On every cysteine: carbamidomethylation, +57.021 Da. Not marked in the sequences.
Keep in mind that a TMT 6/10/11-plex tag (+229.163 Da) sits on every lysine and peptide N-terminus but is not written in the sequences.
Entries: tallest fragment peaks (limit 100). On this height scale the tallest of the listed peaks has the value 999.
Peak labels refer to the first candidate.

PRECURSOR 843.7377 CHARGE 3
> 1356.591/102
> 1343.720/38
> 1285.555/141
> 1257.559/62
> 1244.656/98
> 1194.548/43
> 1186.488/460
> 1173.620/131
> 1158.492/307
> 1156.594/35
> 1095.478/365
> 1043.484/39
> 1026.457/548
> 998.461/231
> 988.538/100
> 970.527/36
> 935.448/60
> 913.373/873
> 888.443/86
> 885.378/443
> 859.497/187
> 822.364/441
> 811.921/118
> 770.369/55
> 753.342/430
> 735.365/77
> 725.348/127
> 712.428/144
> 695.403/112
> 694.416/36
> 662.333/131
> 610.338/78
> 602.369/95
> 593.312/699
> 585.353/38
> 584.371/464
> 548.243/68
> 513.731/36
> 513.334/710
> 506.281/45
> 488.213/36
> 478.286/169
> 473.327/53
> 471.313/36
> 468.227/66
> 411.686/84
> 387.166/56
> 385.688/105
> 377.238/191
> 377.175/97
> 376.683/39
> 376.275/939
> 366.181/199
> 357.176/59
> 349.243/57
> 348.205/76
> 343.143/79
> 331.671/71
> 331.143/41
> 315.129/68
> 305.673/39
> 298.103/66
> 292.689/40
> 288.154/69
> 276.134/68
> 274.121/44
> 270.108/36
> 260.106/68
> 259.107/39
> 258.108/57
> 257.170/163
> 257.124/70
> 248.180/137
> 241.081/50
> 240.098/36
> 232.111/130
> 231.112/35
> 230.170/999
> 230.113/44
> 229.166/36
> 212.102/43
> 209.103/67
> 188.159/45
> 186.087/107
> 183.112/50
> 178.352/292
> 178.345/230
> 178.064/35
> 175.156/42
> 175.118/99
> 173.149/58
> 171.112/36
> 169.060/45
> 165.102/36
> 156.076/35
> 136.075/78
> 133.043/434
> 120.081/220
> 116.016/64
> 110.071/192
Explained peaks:
* 110.071 = imm H
* 120.081 = imm F
* 133.043 = imm C(cam)
* 171.112 = internal VA
* 186.087 = internal GQ
* 209.103 = internal AH
* 230.113 = internal QE-CO
* 230.170 = tag ion
* 232.111 = internal CV-CO
* 240.098 = internal QE-H2O
* 257.124 = internal AGQ
* 257.170 = y2++
* 258.108 = internal QE
* 260.106 = internal CV
* 274.121 = internal CL
* 276.134 = internal FQ
* 292.689 = y3++
* 315.129 = internal GQE
* 331.143 = internal CVA
* 348.205 = y4-NH3++
* 349.243 = a1+
* 376.275 = y1+
* 377.238 = b1+
* 478.286 = b2+
* 513.334 = y2+
* 584.371 = y3+
* 593.312 = b3+
* 694.416 = y4-H2O+
* 695.403 = y4-NH3+
* 712.428 = y4+
* 725.348 = a4+
* 753.342 = b4+
* 859.497 = y5+
* 885.378 = a5+
* 913.373 = b5+
* 970.527 = y6-H2O+
* 988.538 = y6+
* 998.461 = a6+
* 1026.457 = b6+
* 1156.594 = y8-NH3+
* 1158.492 = a7+
* 1173.620 = y8+
* 1186.488 = b7+
* 1244.656 = y9+
* 1257.559 = a8+
* 1285.555 = b8+
* 1343.720 = y10+
* 1356.591 = b9+
Possible sequences:
  FTDCCLCVAGQEFQAHK [99%]
Mods: only the fixed ones
Elemental formula: C103[13C]8H171N27[15N]2O32S3
Share of listed intensity explained: 71%
Cleavages seen: 15 of 16
Measured neutral mass: 2528.191 Da
Stretches of unproven order: G10-Q11

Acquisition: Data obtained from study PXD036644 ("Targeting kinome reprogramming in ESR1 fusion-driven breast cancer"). Species listed for the study: Homo sapiens and Mus musculus. Sample conditions: material: patient-derived xenograft tumor; clinical group: ER-positive breast cancer; fraction: 04. Protease: trypsin. Acquisition details: instrument LTQ Orbitrap, fragmentation HCD.